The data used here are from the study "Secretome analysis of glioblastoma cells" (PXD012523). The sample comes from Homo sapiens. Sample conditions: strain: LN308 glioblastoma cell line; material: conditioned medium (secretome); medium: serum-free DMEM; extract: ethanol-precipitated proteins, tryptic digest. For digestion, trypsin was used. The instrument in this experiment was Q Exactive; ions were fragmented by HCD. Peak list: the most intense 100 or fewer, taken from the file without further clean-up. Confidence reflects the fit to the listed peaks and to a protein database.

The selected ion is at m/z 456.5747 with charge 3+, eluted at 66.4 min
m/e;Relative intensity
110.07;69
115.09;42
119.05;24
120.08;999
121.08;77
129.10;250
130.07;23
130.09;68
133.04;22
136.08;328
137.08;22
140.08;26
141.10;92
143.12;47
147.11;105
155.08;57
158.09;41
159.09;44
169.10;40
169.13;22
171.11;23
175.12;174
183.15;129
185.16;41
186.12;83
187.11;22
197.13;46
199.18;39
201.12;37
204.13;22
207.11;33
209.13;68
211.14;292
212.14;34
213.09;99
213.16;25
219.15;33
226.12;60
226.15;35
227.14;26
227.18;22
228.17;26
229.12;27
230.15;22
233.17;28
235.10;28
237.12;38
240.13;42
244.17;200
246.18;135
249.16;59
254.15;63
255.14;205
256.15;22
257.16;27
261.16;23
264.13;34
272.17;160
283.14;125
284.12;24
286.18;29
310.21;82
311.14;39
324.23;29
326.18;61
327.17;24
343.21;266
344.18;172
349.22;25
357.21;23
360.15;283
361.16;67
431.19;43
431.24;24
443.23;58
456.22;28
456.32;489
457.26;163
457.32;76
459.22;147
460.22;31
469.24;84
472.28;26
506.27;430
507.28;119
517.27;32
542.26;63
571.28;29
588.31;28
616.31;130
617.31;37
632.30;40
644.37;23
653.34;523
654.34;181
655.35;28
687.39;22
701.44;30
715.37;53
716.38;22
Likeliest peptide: (+57.02)-KAPDFVFYAPR (65%); K(+57.02)APDFVFYAPR (25%)
Fragment matches, assuming the first:
120.08 → b2-H2O^2+
136.08 → Imm-Y
137.08 → Imm-Y M+1
158.09 → y1-NH3
169.10 → b3-NH3^2+
175.12 → y1
186.12 → b1
213.09 → int. PD
226.12 → b4-H2O^2+
240.13 → b2-NH3
255.14 → y2-NH3
256.15 → y2-NH3 M+1
257.16 → b2
272.17 → y2
283.14 → int. FY-CO
284.12 → int. APD
311.14 → int. FY
326.18 → y3-NH3
327.17 → y5^2+
343.21 → y3
360.15 → int. PDF
361.16 → int. PDF M+1
431.19 → int. APDF
459.22 → int. PDFV
460.22 → int. PDFV M+1
469.24 → b4
506.27 → y4
507.28 → y4 M+1
588.31 → a5
616.31 → b5
617.31 → b5 M+1
653.34 → y5
654.34 → y5 M+1
655.35 → y5 M+2
687.39 → a6
715.37 → b6
716.38 → b6 M+1